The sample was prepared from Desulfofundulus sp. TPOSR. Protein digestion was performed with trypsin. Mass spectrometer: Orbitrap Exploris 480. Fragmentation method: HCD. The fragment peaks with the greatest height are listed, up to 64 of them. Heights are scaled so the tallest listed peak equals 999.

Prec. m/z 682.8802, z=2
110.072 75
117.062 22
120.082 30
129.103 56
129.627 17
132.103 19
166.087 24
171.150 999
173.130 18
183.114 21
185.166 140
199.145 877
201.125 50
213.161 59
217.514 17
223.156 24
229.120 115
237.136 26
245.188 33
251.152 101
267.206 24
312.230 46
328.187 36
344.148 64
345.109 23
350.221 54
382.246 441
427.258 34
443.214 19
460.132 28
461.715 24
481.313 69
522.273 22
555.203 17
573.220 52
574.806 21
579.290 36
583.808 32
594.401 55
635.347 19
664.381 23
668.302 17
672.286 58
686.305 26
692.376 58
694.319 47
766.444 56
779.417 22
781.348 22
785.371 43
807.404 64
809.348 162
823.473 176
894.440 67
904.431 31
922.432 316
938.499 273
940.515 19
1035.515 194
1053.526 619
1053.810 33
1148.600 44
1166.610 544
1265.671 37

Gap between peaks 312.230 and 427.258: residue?
Gap 115.028: aspartate (D), residue mass 115.027.

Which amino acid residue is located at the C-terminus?
Leucine or isoleucine (L/I)

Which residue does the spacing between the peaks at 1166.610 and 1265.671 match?
Gap: 99.061 | Match: valine (V) | Residue mass: 99.068

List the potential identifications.
VVIDDGGDLVHLL
Probability correct: 99%
Other contenders: none in contention

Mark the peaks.
y1 +L at 132.103, y2 +L at 245.188, y3 +H at 382.246, y4 +V at 481.313, y5 +L at 594.401, y7 +GD at 766.444, y8 +G at 823.473, y9 +D at 938.499, y10 +D at 1053.526, y11 +I at 1166.610, y11^2+ at 583.808, y12 +V at 1265.671, b2 +VV at 199.145, b3 +I at 312.230, b4 +D at 427.258, y10-H2O at 1035.515, y11-H2O at 1148.600, y11-H2O^2+ at 574.806, a2 at 171.150, int VI-CO at 185.166, int ID-CO at 201.125, int VI at 213.161, int HL-CO at 223.156, int ID at 229.120, int VH at 237.136, int HL at 251.152, int VID at 328.187, int IDD at 344.148, int LVH at 350.221, int VIDD at 443.214, Imm-H at 110.072

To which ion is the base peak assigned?
The signal at m/z 171.150 is annotated a2: the first 2 residues (VV), charge 1+, minus CO.

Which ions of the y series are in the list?
y1, y2, y3, y4, y5, y7, y8, y9, y10, y11 and y12.